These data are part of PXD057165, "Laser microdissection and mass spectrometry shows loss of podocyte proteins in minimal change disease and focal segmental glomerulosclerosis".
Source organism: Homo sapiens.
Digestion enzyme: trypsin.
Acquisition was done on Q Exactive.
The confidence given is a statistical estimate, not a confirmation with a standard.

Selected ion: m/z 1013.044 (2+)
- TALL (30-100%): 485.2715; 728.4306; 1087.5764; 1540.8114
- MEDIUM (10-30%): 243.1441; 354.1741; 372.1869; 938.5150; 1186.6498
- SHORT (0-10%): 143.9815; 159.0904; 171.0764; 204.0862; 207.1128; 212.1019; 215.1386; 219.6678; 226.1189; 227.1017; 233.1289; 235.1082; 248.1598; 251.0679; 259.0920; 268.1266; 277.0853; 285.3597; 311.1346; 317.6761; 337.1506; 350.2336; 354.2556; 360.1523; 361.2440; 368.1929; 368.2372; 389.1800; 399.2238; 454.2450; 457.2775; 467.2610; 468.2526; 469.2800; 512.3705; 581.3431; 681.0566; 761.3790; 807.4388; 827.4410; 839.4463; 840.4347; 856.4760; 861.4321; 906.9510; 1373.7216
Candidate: NKEIPAWVPFDPAAQITK
Match confidence: 0.90
Also possible: none close
Chemical formula: C95H145N23O26
Calculated monoisotopic mass: 2024.0731 Da
Protein match: Zinc-alpha-2-glycoprotein (AZGP1, P25311)
Position in protein: 148-165
Organism: Homo sapiens
Termini: one end was not made by the enzyme
Order not fixed by the main ion series: N1-K2, P5-W7, P9-D11, P12-Q15, T17-K18
Peak labels:
1540.8114	y14
1087.5764	y10
728.4306	y7
485.2715	b4
372.1869	b3
938.5150	b8
1186.6498	y11
354.1741	b3-H2O
243.1441	b2
467.2610	b4-H2O
839.4463	b7
226.1189	b2-NH3
215.1386	int(IT)
454.2450	int(PAWV)
368.1929	int(PAAQ)
457.2775	a4
248.1598	y2
361.2440	y3
159.0904	W immonium
360.1523	int(PFD)